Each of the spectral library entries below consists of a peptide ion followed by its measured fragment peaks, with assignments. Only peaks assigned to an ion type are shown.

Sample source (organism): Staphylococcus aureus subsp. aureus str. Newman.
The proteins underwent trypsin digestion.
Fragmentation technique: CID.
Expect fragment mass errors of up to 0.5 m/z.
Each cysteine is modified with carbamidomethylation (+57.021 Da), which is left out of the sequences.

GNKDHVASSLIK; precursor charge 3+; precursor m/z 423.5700
326.27 999 b6 2+
361.78 410 b7 2+
405.26 870 b8 2+
505.35 403 b10 2+
547.41 217 y5
549.44 299 y10 2+
552.15 575 b5
561.73 592 b11 2+
618.41 539 y6
619.51 260 y6 iso1
Certainty: 0.99